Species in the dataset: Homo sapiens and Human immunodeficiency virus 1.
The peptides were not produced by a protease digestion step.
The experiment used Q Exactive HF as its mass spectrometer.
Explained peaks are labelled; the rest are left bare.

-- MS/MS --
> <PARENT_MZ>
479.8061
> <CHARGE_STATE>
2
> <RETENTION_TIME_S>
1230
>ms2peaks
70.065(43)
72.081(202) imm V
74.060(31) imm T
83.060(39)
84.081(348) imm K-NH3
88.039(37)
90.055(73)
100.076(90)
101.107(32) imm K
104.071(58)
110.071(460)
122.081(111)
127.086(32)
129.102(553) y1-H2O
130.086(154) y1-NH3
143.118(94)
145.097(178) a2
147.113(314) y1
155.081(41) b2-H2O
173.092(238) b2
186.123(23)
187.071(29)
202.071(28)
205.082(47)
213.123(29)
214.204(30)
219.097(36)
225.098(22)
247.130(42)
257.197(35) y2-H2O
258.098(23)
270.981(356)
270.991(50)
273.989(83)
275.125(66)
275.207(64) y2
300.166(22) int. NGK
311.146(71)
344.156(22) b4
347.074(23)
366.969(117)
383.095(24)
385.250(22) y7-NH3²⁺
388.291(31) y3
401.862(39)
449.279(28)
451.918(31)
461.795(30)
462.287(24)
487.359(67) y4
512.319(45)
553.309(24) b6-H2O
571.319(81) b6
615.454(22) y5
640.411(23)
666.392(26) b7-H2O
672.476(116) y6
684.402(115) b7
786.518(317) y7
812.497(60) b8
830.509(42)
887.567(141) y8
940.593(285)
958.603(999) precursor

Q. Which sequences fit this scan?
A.
- ATNGKVLKK (99%)

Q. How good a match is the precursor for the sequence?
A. The mass error is +0.6 ppm, as the calculated m/z is 479.8058.

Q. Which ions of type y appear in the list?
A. y1, y2, y3, y4, y5, y6, y7 and y8.

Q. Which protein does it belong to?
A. Interleukin-1 alpha (IL1A, P01583, Homo sapiens), residues 75 to 83.